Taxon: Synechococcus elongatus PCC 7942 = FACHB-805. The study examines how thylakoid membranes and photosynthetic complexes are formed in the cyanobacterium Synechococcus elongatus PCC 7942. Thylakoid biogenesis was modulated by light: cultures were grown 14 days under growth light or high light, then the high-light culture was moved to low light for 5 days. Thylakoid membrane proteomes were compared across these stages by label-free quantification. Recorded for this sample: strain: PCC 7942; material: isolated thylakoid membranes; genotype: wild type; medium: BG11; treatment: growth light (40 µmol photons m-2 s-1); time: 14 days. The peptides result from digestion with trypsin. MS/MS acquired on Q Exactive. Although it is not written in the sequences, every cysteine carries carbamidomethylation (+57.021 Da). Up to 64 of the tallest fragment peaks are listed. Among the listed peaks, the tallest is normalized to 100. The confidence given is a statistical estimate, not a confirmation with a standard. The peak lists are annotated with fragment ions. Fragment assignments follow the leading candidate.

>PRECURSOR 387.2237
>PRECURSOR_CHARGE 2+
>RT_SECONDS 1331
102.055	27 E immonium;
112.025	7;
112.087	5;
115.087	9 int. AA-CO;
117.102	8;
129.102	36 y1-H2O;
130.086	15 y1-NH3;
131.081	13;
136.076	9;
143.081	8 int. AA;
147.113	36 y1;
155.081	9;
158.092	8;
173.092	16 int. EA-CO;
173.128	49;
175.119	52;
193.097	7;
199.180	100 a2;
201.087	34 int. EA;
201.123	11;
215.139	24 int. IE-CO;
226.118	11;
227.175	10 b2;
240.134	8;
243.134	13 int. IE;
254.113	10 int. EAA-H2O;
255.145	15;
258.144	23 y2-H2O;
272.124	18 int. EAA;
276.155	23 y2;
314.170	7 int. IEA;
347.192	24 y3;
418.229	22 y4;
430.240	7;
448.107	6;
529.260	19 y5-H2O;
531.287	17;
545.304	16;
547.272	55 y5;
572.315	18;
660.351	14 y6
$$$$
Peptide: LIEAAEK
Confidence in the match: confident, 99%
Mods: none
Mass error: -0.3 ppm
Share of listed intensity explained: 66%
Neutral mass: 772.433 Da